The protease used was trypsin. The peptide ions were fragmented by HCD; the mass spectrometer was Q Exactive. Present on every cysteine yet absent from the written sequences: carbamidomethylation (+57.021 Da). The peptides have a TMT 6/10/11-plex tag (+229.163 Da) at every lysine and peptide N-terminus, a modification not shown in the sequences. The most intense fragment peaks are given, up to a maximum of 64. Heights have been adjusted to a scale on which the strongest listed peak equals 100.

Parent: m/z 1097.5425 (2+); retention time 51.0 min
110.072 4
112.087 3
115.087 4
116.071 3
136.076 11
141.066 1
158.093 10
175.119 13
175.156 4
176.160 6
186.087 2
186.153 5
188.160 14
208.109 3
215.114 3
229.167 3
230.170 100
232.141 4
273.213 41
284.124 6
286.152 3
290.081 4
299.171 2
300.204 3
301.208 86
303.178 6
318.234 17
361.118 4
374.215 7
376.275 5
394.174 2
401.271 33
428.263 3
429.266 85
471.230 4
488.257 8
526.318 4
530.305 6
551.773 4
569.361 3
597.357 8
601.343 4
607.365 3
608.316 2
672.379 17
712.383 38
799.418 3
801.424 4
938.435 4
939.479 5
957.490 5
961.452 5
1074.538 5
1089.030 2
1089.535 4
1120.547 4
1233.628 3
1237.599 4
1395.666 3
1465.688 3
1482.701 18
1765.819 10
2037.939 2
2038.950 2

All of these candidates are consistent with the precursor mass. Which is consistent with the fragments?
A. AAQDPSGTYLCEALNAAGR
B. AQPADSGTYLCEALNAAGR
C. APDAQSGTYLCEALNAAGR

B (AQPADSGTYLCEALNAAGR).

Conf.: 99%
Peak annotations:
| m/z | ion |
|---|---|
| 230.170 | whole tag |
| 301.208 | b1 |
| 429.266 | b2 |
| 273.213 | a1 |
| 712.383 | b5 |
| 401.271 | a2 |
| 1482.701 | y14 |
| 672.379 | y7 |
| 175.119 | y1 |
| 136.076 | imm. Y |
| 1765.819 | y17 |
| 158.093 | y1-NH3 |
| 597.357 | b4 |
| 488.257 | y5 |
| 374.215 | y4 |
| 284.124 | PAD internal |
| 303.178 | y3 |
| 961.452 | y9 |
| 939.479 | b8-H2O |
| 957.490 | b8 |
| 1074.538 | y10 |
| 361.118 | CEA internal |
| 601.343 | y6 |
| 938.435 | y18-H2O²⁺ |
| 1237.599 | y11 |
| 290.081 | CE internal |
| 232.141 | y2 |
| 471.230 | y5-NH3 |
| 1120.547 | b9 |
| 801.424 | y8 |
| 526.318 | b3 |
| 1395.666 | y13 |
| 1233.628 | b10 |
| 112.087 | imm. R-NH3 |
| 286.152 | y3-NH3 |
| 799.418 | b6 |
| 569.361 | a4 |
| 215.114 | y2-NH3 |
| 1465.688 | y14-NH3 |
| 186.087 | NA internal |
| 299.171 | ALN internal |
| 1089.030 | precursor-NH3²⁺ |